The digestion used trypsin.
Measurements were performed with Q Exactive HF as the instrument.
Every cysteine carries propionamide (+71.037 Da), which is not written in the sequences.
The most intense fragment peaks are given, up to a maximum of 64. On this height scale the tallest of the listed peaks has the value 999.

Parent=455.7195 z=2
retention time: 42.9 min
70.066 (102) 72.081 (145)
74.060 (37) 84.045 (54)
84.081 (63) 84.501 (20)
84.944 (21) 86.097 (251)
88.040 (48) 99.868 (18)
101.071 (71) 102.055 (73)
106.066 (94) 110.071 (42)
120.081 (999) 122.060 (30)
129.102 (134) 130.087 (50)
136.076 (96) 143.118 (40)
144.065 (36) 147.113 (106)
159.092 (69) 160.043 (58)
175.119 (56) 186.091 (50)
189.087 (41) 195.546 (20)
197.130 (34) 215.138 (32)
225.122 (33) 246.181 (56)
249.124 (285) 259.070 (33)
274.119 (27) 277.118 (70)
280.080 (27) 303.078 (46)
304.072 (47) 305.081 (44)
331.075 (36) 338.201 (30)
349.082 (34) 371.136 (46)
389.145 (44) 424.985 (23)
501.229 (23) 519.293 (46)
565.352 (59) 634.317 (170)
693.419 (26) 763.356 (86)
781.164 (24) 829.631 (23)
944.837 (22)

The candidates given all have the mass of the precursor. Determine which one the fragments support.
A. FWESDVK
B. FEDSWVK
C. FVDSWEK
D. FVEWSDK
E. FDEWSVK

FEDSWVK, choice B. Totals of matched b and y ions: 3 for A, 6 for B, 2 for C, 2 for D and 4 for E.

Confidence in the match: 0.98
Explained peaks: 72.081 = immonium V; 84.045 = immonium E-H2O; 84.081 = immonium K-NH3; 88.040 = immonium D; 102.055 = immonium E; 120.081 = immonium F; 129.102 = y1-H2O; 130.087 = y1-NH3; 147.113 = y1; 159.092 = immonium W; 246.181 = y2; 249.124 = a2; 274.119 = int SW; 277.118 = b2; 371.136 = int DSW-H2O; 389.145 = int DSW; 519.293 = y4; 634.317 = y5; 763.356 = y6